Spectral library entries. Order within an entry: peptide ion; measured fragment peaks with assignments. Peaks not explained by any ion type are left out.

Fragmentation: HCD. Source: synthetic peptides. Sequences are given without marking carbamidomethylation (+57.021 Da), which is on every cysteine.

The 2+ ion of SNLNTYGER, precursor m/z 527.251
174.0875   45 [a2]; 175.1191   55 [y1];
185.0556   66 [b2-NH3]; 200.1396   10 [internal NL-CO];
202.0821   904 [b2]; 228.1343   40 [internal NL];
287.1713   62 [a3]; 297.1558   15 [b3-H2O];
298.1390   20 [b3-NH3]; 304.1620   32 [y2];
315.1662   335 [b3]; 361.1829   266 [y3];
370.1710   11 [y6++]; 401.2131   14 [a4];
412.1825   96 [b4-NH3]; 417.7084   87 [y7-H2O++];
418.2039   53 [y7-NH3++]; 426.7142   165 [y7++];
429.2093   113 [b4]; 474.7281   15 [y8-H2O++];
475.2247   21 [y8-NH3++]; 483.7360   73 [y8++];
512.2460   33 [b5-H2O]; 513.2314   87 [b5-NH3];
518.2465   639 [precursor-H2O++]; 518.7402   1000 [precursor-NH3++];
524.2464   370 [y4]; 530.2570   97 [b5];
607.2837   17 [y5-H2O]; 625.2941   446 [y5];
675.3103   32 [b6-H2O]; 676.2980   32 [b6-NH3];
693.3206   27 [b6]; 721.3264   55 [y6-H2O];
722.3127   71 [y6-NH3]; 739.3370   802 [y6];
834.4097   30 [y7-H2O]; 835.3947   65 [y7-NH3];
852.4213   536 [y7]
Posterior probability: 99%

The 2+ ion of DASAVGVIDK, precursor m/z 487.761
129.1023   15 [y1-H2O]; 130.0861   11 [y1-NH3];
147.1128   35 [y1]; 159.0763   657 [a2];
187.0711   535 [b2]; 229.1177   11 [internal ID];
240.1340   14 [internal SAV-H2O]; 246.1083   34 [a3];
256.0924   155 [b3-H2O]; 258.1444   27 [internal SAV];
262.1393   115 [y2]; 274.1030   197 [b3];
315.6940   40 [y6++]; 317.1447   13 [a4];
327.1295   286 [b4-H2O]; 329.1813   11 [internal ASAV];
345.1401   181 [b4]; 375.2233   126 [y3];
385.7235   162 [y8-H2O++]; 394.7288   96 [y8++];
416.2134   37 [a5]; 421.2424   27 [y9-H2O++];
426.1982   49 [b5-H2O]; 430.2482   10 [y9++];
444.2082   78 [b5]; 474.2914   47 [y4];
478.7557   323 [precursor-H2O++]; 483.2199   14 [b6-H2O];
501.2289   23 [b6]; 531.3132   796 [y5];
582.2873   21 [b7-H2O]; 600.2972   23 [b7];
630.3813   645 [y6]; 701.4184   417 [y7];
770.4399   38 [y8-H2O]; 788.4504   1000 [y8]
Posterior probability: 99%